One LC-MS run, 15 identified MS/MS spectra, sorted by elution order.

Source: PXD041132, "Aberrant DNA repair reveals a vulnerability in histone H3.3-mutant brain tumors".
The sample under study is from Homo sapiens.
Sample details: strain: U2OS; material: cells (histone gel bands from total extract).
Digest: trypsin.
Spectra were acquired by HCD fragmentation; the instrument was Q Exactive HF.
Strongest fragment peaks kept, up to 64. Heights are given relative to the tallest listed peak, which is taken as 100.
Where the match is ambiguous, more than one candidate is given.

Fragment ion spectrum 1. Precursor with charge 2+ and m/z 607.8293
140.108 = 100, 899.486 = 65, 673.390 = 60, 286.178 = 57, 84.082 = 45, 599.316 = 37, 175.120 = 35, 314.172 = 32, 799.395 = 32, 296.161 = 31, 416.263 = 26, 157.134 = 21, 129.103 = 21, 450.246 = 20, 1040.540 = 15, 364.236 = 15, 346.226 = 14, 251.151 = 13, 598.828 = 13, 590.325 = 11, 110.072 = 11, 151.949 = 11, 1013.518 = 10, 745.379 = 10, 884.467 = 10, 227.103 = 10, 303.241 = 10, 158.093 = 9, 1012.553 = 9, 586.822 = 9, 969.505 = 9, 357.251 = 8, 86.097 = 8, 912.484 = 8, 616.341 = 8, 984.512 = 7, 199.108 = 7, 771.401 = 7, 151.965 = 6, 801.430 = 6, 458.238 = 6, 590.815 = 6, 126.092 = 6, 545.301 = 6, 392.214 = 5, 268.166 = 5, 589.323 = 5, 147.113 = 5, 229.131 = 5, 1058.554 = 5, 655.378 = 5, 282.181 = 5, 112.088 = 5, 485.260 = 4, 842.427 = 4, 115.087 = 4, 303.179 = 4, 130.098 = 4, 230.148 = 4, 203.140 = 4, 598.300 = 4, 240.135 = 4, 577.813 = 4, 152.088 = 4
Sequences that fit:
- K[+56.0262]EREAELGAR [0.85]
Precursor error: +2.1 ppm | Share of listed intensity explained: 42% | Backbone bonds with an ion: 8 of 9 | Neutral mass: 1213.644 Da | Residues the ladder does not order: K1-E2
Fragment matches:
86.097  imm(L/I)
112.088  imm(R-NH3)
157.134  a1
158.093  y1-NH3
175.120  y1
229.131  y2-NH3
286.178  a2
296.161  b2-H2O
303.179  y3
314.172  b2
416.263  y4
485.260  b8++
545.301  y5
598.828  precursor-H2O++
599.316  b4
616.341  y6
745.379  y7
771.401  a6
799.395  b6
884.467  y8-NH3
912.484  b7
969.505  b8
1013.518  y9-NH3
1040.540  b9

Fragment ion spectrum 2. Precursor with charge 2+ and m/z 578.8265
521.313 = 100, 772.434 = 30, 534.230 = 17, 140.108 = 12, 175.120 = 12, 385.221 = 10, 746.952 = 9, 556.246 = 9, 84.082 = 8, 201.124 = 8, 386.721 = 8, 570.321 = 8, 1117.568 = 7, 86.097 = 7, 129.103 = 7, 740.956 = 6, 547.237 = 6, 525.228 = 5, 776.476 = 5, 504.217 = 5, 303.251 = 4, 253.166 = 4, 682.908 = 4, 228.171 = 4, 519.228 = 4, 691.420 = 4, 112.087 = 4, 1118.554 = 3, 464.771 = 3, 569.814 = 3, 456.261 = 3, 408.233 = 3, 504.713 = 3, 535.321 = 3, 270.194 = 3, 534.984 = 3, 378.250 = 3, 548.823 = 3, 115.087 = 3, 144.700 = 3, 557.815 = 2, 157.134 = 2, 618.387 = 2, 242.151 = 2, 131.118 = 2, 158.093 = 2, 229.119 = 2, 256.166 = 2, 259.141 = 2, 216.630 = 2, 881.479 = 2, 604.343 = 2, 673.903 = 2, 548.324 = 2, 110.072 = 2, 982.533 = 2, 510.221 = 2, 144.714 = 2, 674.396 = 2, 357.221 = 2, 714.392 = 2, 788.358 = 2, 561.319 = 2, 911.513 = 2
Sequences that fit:
- DLRPAGSK[+56.0262]TR [0.90]
Precursor error: +2.1 ppm | Share of listed intensity explained: 51% | Backbone bonds with an ion: 6 of 9 | Protein's organism: Homo sapiens | Neutral mass: 1155.638 Da | Residues the ladder does not order: P4-A5, G6-K8
Fragment matches:
86.097  imm(L/I)
112.087  imm(R-NH3)
158.093  y1-NH3
175.120  y1
201.124  a2
229.119  b2
259.141  y2-NH3
270.194  int(LR)
385.221  b3
386.721  y7++
456.261  y8-NH3++
464.771  y8++
521.313  y9++
604.343  y5
772.434  y7
881.479  b8
911.513  y8-NH3
982.533  b9

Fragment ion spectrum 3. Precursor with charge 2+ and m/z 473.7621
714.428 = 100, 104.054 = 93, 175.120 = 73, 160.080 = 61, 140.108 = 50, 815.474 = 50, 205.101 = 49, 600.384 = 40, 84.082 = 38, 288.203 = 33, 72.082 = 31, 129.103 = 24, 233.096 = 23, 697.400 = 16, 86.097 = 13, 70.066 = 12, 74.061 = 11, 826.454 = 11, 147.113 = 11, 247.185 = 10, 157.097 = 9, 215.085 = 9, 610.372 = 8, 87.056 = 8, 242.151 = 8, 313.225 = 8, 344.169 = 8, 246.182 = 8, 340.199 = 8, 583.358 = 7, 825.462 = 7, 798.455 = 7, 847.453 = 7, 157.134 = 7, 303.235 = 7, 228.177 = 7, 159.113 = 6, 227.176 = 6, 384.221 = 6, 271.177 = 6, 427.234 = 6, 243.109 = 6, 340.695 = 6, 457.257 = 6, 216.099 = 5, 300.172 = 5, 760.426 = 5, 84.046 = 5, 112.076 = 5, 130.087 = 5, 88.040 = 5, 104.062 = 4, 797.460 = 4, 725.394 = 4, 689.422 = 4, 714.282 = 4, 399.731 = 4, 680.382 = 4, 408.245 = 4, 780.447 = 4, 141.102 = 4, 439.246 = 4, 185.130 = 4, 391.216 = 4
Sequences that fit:
- MTNQK[+56.0262]IR [0.90]
Precursor error: +3.2 ppm | Share of listed intensity explained: 57% | Backbone bonds with an ion: 5 of 6 | Protein's organism: Homo sapiens | Neutral mass: 945.510 Da | Residues the ladder does not order: Q4-K5
Fragment matches:
74.061  imm(T)
84.046  imm(Q-NH3)
86.097  imm(L/I)
87.056  imm(N)
104.054  imm(M)
175.120  y1
205.101  a2
215.085  b2-H2O
216.099  int(TN)
233.096  b2
243.109  int(NQ)
271.177  y2-NH3
288.203  y2
399.731  y6-NH3++
408.245  y6++
427.234  int(NQK[+56.0262])
583.358  y4-NH3
600.384  y4
697.400  y5-NH3
714.428  y5
797.460  y6-H2O
798.455  y6-NH3
815.474  y6

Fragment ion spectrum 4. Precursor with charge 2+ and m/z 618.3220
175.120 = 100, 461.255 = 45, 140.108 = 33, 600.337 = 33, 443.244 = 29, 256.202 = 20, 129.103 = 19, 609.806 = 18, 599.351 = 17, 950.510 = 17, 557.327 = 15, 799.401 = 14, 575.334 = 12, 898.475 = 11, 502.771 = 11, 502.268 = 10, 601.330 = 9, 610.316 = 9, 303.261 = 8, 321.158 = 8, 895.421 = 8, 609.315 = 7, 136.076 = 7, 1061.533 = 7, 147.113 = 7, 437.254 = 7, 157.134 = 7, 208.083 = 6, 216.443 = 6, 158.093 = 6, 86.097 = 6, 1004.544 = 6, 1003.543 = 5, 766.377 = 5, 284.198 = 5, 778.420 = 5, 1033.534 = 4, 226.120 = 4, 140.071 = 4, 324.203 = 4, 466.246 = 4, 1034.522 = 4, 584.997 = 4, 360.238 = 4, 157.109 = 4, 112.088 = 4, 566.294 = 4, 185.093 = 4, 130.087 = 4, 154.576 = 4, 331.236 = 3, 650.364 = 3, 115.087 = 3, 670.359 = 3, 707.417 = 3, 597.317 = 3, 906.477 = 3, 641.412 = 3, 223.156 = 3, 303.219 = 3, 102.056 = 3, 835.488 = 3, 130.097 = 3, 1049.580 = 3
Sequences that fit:
- K[+56.0262]REAEEVYR [0.85]
Precursor error: -0.9 ppm | Share of listed intensity explained: 36% | Backbone bonds with an ion: 6 of 8 | Protein's organism: Homo sapiens | Neutral mass: 1234.629 Da | Residues the ladder does not order: K1-R2, A4-E5
Fragment matches:
102.056  imm(E)
112.088  imm(R-NH3)
136.076  imm(Y)
157.109  y1-H2O
157.134  a1
158.093  y1-NH3
175.120  y1
321.158  y2-NH3
324.203  b2-NH3
437.254  y3
566.294  y4
609.315  precursor-H2O++
609.806  precursor-NH3++
670.359  b5
766.377  y6
799.401  b6
895.421  y7
898.475  b7
1033.534  a8
1061.533  b8

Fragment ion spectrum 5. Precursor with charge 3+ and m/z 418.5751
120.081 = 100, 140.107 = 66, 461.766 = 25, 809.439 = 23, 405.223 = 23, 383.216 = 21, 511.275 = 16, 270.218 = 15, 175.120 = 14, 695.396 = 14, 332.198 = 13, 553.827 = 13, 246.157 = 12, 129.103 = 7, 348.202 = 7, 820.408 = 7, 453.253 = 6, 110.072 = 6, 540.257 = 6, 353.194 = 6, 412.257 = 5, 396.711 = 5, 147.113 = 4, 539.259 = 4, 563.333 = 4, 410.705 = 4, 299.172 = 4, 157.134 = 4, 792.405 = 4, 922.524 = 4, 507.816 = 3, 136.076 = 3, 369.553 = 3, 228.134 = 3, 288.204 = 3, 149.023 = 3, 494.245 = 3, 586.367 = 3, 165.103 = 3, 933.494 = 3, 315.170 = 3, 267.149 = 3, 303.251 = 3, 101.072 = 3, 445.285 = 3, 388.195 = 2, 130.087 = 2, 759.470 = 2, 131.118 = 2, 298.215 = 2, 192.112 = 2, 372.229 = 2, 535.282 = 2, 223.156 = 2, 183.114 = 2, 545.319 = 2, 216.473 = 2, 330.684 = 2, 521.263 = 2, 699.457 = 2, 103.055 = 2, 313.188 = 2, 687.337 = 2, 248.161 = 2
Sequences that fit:
- FK[+56.0262]INK[+56.0262]QHAR [0.90]
Precursor error: -0.5 ppm | Share of listed intensity explained: 67% | Backbone bonds with an ion: 8 of 8 | Protein's organism: Homo sapiens | Neutral mass: 1252.703 Da | Residues the ladder does not order: none
Fragment matches:
101.072  imm(Q)
110.072  imm(H)
120.081  imm(F)
175.120  y1
192.112  y3++
228.134  int(IN)
246.157  y2
270.218  int(K[+56.0262]I-CO)
298.215  int(K[+56.0262]I)
299.172  int(NK[+56.0262])
313.188  int(K[+56.0262]Q)
315.170  b2-NH3
332.198  b2
348.202  y5++
369.553  y8+++
372.229  b5++
383.216  y3
396.711  y6-NH3++
405.223  y6++
412.257  int(K[+56.0262]IN)
445.285  b3
453.253  y7-NH3++
461.766  y7++
494.245  y4-NH3
511.275  y4
545.319  y8-NH3++
553.827  y8++
695.396  y5
809.439  y6
922.524  y7

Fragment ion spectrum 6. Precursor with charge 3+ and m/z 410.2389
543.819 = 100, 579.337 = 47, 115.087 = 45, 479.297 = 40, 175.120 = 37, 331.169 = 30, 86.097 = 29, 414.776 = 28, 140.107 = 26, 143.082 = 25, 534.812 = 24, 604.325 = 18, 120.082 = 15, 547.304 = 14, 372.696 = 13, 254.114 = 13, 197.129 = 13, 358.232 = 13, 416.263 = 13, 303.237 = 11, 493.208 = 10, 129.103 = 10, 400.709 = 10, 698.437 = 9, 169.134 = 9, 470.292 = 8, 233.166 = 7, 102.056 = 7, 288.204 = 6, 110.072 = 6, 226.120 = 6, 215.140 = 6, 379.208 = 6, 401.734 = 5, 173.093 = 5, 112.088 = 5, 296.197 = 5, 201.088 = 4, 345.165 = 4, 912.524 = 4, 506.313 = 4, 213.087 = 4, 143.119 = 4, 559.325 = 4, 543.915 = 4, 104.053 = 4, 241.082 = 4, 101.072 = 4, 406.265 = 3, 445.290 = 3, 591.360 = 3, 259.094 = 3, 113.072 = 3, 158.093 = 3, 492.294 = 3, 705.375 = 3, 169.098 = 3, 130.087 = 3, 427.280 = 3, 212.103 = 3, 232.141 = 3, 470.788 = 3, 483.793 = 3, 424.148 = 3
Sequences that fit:
- AAEELSK[+56.0262]LRR [0.90]
Precursor error: +1.1 ppm | Share of listed intensity explained: 60% | Backbone bonds with an ion: 6 of 9 | Protein's organism: Homo sapiens | Neutral mass: 1227.695 Da | Residues the ladder does not order: S6-R9
Fragment matches:
86.097  imm(L/I)
102.056  imm(E)
112.088  imm(R-NH3)
115.087  a2
143.082  b2
158.093  y1-NH3
173.093  int(AE-CO)
175.120  y1
201.088  int(AE)
241.082  int(EE-H2O)
254.114  b3-H2O
259.094  int(EE)
358.232  y5++
406.265  y6-NH3++
414.776  y6++
427.280  y3-NH3
470.292  y7-H2O++
470.788  y7-NH3++
479.297  y7++
534.812  y8-H2O++
543.819  y8++
579.337  y9++
698.437  y5-NH3

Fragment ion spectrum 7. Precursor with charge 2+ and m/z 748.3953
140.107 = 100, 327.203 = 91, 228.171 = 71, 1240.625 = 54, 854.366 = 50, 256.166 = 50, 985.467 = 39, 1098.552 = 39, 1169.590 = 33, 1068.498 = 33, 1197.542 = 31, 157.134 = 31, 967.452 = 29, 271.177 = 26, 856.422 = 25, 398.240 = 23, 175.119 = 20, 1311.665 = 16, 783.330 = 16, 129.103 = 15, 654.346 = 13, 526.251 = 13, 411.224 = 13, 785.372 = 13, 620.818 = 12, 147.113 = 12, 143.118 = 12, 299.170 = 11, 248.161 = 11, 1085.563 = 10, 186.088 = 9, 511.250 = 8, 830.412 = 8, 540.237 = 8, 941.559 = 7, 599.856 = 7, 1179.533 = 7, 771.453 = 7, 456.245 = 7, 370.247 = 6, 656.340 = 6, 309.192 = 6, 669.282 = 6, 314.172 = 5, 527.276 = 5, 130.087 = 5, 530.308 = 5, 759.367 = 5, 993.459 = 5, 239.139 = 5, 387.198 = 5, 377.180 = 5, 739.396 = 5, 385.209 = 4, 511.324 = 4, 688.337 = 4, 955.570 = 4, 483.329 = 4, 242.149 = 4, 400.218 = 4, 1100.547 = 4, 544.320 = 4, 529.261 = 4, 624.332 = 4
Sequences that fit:
- K[+56.0262]AAALEAMKDYTK [0.90]
Precursor error: +0.6 ppm | Share of listed intensity explained: 59% | Backbone bonds with an ion: 11 of 12 | Protein's organism: Homo sapiens | Neutral mass: 1494.776 Da | Residues the ladder does not order: A7-M8
Fragment matches:
129.103  y1-H2O
130.087  y1-NH3
147.113  y1
157.134  a1
228.171  a2
239.139  b2-NH3
248.161  y2
256.166  b2
309.192  b3-H2O
314.172  int(ALE)
327.203  b3
370.247  a4
385.209  int(AALE)
398.240  b4
411.224  y3
483.329  a5
511.324  b5
526.251  y4
620.818  y11++
654.346  y5
656.340  y12++
739.396  precursor-H2O++
856.422  y7
967.452  y8-H2O
985.467  y8
1085.563  b10
1098.552  y9
1169.590  y10
1240.625  y11
1311.665  y12

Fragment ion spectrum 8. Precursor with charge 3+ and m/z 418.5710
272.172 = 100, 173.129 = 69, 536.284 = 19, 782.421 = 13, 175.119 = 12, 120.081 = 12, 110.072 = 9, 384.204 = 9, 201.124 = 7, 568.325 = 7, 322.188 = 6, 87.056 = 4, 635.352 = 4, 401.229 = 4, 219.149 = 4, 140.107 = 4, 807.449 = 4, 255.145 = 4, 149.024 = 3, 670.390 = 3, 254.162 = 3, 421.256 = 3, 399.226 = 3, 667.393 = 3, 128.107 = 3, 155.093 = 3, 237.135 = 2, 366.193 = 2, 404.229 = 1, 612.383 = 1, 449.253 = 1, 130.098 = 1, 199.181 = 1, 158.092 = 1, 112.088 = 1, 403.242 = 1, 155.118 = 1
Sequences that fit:
- SLFVHK[+56.0262]VDPR [0.90]
Precursor error: -1.3 ppm | Share of listed intensity explained: 84% | Backbone bonds with an ion: 5 of 9 | Protein's organism: Homo sapiens | Neutral mass: 1252.691 Da | Residues the ladder does not order: S1-L2, F3-V4, K6-D8
Fragment matches:
110.072  imm(H)
112.088  imm(R-NH3)
120.081  imm(F)
158.092  y1-NH3
173.129  a2
175.119  y1
201.124  b2
237.135  int(VH)
254.162  y2-H2O
255.145  y2-NH3
272.172  y2
322.188  int(HK[+56.0262])
384.204  int(FVH)
399.226  int(K[+56.0262]VD)
404.229  y6++
421.256  int(VHK[+56.0262])
536.284  int(HK[+56.0262]VD)
568.325  int(FVHK[+56.0262])
670.390  y5
807.449  y6

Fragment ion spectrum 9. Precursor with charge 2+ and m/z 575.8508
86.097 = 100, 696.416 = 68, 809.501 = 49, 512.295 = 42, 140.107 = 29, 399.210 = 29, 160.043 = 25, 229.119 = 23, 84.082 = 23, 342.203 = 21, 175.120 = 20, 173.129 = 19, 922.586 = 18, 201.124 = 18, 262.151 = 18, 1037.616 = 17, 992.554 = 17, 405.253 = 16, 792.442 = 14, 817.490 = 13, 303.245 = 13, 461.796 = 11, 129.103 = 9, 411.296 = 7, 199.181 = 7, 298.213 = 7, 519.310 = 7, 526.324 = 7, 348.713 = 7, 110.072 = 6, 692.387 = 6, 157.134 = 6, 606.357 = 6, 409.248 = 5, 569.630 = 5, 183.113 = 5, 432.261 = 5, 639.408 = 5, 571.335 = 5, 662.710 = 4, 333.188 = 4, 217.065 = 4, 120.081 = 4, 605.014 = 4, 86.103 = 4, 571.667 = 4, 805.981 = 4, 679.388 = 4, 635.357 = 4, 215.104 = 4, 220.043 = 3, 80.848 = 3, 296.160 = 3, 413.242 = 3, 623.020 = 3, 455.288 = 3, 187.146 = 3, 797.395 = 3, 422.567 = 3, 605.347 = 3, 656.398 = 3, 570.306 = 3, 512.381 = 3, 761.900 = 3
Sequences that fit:
- LDILK[+56.0262]IHSR [0.90]
Precursor error: +0.0 ppm | Share of listed intensity explained: 64% | Backbone bonds with an ion: 8 of 8 | Protein's organism: Homo sapiens | Neutral mass: 1149.687 Da | Residues the ladder does not order: none
Fragment matches:
86.097  imm(L/I)
110.072  imm(H)
175.120  y1
201.124  a2
229.119  b2
262.151  y2
298.213  int(LK[+56.0262])
342.203  b3
348.713  y5++
399.210  y3
405.253  y6++
411.296  int(ILK[+56.0262])
455.288  b4
461.796  y7++
512.295  y4
519.310  y8++
526.324  int(DILK[+56.0262])
639.408  b5
679.388  y5-NH3
696.416  y5
809.501  y6
922.586  y7
1037.616  y8

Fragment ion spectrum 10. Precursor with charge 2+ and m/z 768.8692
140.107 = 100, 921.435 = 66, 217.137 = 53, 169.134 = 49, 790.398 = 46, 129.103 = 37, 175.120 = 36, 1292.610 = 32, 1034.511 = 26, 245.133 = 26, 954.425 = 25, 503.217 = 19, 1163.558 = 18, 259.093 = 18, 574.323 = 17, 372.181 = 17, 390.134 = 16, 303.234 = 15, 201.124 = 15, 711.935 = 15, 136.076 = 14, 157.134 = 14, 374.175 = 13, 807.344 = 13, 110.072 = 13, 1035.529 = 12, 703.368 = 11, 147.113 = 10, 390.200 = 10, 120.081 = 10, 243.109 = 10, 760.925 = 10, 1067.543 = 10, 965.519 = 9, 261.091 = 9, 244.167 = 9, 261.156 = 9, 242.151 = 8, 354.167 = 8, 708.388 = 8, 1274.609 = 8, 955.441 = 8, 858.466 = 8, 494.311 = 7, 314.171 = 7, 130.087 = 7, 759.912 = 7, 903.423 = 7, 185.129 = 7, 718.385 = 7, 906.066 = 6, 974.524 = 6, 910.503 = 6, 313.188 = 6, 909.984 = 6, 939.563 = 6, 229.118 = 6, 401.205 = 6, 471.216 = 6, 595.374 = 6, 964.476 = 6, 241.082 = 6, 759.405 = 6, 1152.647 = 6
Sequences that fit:
- LMEEIMSEK[+56.0262]ENK [0.90]
Precursor error: +1.8 ppm | Share of listed intensity explained: 45% | Backbone bonds with an ion: 10 of 11 | Protein's organism: Homo sapiens | Neutral mass: 1535.724 Da | Residues the ladder does not order: L1-M2
Fragment matches:
129.103  y1-H2O
130.087  y1-NH3
147.113  y1
217.137  a2
245.133  b2
261.156  y2
372.181  y3-H2O
374.175  b3
390.134  int(MEE)
390.200  y3
401.205  int(SEK[+56.0262])
503.217  b4
574.323  y4
703.368  y5
790.398  y6
903.423  y7-H2O
921.435  y7
1034.511  y8
1163.558  y9
1274.609  y10-H2O
1292.610  y10

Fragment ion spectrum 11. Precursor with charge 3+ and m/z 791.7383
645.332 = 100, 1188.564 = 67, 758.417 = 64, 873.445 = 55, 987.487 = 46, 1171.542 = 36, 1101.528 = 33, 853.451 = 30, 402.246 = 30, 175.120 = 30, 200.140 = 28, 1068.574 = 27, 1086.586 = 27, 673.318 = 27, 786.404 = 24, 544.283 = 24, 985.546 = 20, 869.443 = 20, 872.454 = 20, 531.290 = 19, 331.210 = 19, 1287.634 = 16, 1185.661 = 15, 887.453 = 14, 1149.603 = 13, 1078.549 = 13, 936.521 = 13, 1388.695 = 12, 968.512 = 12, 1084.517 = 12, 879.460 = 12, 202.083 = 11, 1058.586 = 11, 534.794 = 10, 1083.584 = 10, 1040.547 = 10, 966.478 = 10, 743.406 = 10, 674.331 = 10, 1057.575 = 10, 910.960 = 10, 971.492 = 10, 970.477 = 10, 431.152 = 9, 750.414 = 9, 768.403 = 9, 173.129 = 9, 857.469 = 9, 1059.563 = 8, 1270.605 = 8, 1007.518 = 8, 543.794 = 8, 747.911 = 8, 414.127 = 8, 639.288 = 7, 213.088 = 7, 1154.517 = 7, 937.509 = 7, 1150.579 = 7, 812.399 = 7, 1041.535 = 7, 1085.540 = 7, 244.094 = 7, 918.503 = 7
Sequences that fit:
- AKPDFK[+56.0262]ELTVSNNDINEAGVR [0.90]
Precursor error: -1.7 ppm | Share of listed intensity explained: 69% | Backbone bonds with an ion: 15 of 20 | Protein's organism: Homo sapiens | Neutral mass: 2372.193 Da | Residues the ladder does not order: A1-K2, P3-K6, G19-V20
Fragment matches:
175.120  y1
200.140  b2
202.083  int(SN)
213.088  int(PD)
244.094  int(NE)
331.210  y3
402.246  y4
431.152  int(SNND)
531.290  y5
534.794  b9-H2O++
543.794  b9++
645.332  y6
673.318  int(PDFK[+56.0262]E)
743.406  b6
758.417  y7
786.404  int(PDFK[+56.0262]EL)
872.454  b7
873.445  y8
968.512  b8-NH3
985.546  b8
987.487  y9
1058.586  a9
1068.574  b9-H2O
1086.586  b9
1101.528  y10
1171.542  y11-NH3
1185.661  b10
1188.564  y11
1270.605  y12-NH3
1287.634  y12

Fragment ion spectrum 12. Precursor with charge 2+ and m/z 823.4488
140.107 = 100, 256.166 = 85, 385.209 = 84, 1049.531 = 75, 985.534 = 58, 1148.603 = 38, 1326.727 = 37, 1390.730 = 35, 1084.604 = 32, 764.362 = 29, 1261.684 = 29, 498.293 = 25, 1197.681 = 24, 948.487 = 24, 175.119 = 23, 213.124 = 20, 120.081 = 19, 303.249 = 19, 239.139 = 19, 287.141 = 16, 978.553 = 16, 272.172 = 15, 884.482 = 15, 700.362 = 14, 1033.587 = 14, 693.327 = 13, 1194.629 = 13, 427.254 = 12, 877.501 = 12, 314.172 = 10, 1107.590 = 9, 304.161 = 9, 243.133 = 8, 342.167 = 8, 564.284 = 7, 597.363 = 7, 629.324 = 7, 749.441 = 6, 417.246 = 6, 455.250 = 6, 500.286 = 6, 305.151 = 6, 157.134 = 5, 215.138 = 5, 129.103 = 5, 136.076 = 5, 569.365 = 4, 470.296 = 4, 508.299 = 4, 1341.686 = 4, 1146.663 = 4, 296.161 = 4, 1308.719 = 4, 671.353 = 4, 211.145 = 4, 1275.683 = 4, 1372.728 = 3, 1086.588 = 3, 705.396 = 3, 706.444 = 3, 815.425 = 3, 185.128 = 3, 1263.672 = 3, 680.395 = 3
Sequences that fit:
- AK[+56.0262]ELVTK[+56.0262]AEM[+15.9949]LER [0.90]
Precursor error: +4.5 ppm | Share of listed intensity explained: 69% | Backbone bonds with an ion: 11 of 12 | Protein's organism: Homo sapiens | Neutral mass: 1644.883 Da | Residues the ladder does not order: A1-K2
Fragment matches:
175.119  y1
215.138  int(EL-CO)
239.139  b2-NH3
243.133  int(EL)
256.166  b2
296.161  int(K[+56.0262]E-H2O)
304.161  y2
314.172  int(K[+56.0262]E)
385.209  b3
417.246  y3
427.254  int(K[+56.0262]EL)
470.296  a4
498.293  b4
500.286  y4-CH4SO
564.284  y4
569.365  a5
597.363  b5
629.324  y5-CH4SO
680.395  b6-H2O
693.327  y5
700.362  y6-CH4SO
764.362  y6
884.482  y7-CH4SO
948.487  y7
985.534  y8-CH4SO
1049.531  y8
1084.604  y9-CH4SO
1148.603  y9
1197.681  y10-CH4SO
1261.684  y10
1326.727  y11-CH4SO
1372.728  y11-H2O
1390.730  y11

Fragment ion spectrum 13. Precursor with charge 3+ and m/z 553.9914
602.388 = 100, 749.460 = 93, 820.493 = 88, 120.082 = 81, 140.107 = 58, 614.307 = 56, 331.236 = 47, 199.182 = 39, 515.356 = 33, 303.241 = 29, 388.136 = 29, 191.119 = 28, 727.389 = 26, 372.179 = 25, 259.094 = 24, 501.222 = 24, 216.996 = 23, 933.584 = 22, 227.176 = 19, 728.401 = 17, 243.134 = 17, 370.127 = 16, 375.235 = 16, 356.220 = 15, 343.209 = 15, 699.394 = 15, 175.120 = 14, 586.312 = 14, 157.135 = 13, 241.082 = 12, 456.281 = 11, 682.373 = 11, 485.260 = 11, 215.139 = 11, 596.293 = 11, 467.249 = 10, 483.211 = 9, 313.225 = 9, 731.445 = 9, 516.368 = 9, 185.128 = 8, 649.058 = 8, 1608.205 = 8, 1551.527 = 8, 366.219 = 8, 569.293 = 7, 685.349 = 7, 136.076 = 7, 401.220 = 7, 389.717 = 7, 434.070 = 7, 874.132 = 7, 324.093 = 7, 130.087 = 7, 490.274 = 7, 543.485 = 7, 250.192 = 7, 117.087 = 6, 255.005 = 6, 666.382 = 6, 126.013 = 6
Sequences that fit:
- LLEEEIIAFSK[+56.0262]K[+56.0262]K [0.90]
Precursor error: +1.7 ppm | Share of listed intensity explained: 72% | Backbone bonds with an ion: 10 of 12 | Protein's organism: Homo sapiens | Neutral mass: 1658.952 Da | Residues the ladder does not order: K12-K13
Fragment matches:
120.082  imm(F)
130.087  y1-NH3
157.135  int(IA-CO)
185.128  int(IA)
199.182  a2
215.139  int(LE-CO)
227.176  b2
241.082  int(EE-H2O)
243.134  int(LE)
259.094  int(EE)
313.225  y2-H2O
331.236  y2
356.220  b3
370.127  int(EEE-H2O)
372.179  int(LEE)
375.235  y5++
388.136  int(EEE)
456.281  int(SK[+56.0262]K[+56.0262])
467.249  b4-H2O
485.260  b4
501.222  int(LEEE)
515.356  y3
586.312  a5
596.293  b5-H2O
602.388  y4
614.307  b5
699.394  a6
727.389  b6
731.445  y5-H2O
749.460  y5
820.493  y6
933.584  y7

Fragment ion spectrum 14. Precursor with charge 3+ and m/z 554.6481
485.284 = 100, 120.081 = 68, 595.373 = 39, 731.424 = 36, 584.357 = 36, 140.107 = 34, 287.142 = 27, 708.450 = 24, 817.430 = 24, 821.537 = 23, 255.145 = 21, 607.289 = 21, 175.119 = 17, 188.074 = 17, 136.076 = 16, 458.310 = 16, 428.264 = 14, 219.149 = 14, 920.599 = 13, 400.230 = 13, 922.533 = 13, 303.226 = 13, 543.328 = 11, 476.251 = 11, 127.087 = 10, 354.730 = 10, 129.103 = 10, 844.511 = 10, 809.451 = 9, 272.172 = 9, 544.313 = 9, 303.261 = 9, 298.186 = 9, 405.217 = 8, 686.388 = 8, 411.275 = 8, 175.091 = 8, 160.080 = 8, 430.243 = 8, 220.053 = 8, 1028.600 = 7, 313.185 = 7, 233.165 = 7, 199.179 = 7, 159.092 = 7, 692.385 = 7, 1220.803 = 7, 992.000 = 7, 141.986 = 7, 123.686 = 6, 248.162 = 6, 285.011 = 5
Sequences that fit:
- YGK[+56.0262]AMPLIFVGGVPR selected as M+1 [0.90]
Share of listed intensity explained: 48% | Backbone bonds with an ion: 10 of 14 | Protein's organism: Homo sapiens | Neutral mass: 1660.922 Da (M+1 peak) | Residues the ladder does not order: Y1-K3, P6-L7, G12-V13
Fragment matches:
120.081  imm(F)
136.076  imm(Y)
175.119  y1
255.145  y2-NH3
272.172  y2
313.185  int(GK[+56.0262]A)
405.217  b3
428.264  y4
476.251  b4
485.284  y5
584.357  y6
607.289  b5
686.388  b13-H2O++
731.424  y7
817.430  b7
844.511  y8

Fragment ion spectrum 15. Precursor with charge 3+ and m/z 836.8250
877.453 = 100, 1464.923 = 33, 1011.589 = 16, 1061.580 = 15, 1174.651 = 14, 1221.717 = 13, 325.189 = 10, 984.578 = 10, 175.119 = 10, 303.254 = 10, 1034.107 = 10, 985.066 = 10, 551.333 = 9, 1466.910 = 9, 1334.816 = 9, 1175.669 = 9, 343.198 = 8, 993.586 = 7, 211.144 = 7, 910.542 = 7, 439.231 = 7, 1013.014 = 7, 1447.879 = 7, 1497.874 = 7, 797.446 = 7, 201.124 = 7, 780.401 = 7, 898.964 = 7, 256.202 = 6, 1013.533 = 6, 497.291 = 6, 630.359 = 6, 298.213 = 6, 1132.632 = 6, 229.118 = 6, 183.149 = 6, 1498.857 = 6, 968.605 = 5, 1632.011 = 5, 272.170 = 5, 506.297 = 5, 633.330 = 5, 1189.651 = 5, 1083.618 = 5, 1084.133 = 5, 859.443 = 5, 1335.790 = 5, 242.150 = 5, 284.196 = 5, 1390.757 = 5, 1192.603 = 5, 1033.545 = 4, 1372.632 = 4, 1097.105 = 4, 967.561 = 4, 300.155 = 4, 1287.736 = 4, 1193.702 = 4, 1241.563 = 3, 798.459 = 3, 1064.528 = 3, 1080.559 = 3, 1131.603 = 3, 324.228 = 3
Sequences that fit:
- REVEVK[+56.0262]LTPLILK[+56.0262]PFGNSISR [0.90]
Precursor error: +2.2 ppm | Share of listed intensity explained: 56% | Backbone bonds with an ion: 10 of 20 | Protein's organism: Homo sapiens | Neutral mass: 2507.453 Da | Residues the ladder does not order: R1-K6, P9-L10, G16-S20
Fragment matches:
175.119  y1
183.149  int(PL-CO)
201.124  int(SI)
211.144  int(PL)
229.118  int(EV)
256.202  int(VK[+56.0262]-CO)
284.196  int(VK[+56.0262])
298.213  int(K[+56.0262]L)
324.228  int(PLI)
439.231  y8++
497.291  b8-H2O++
506.297  b8++
633.330  y6
780.401  y7
797.446  b6
859.443  y8-H2O
877.453  y8
910.542  b7
993.586  b8-H2O
1011.589  b8
1061.580  y9
1174.651  y10
1221.717  b10
1287.736  y11
1334.816  b11
1447.879  b12
1497.874  y13
1632.011  b13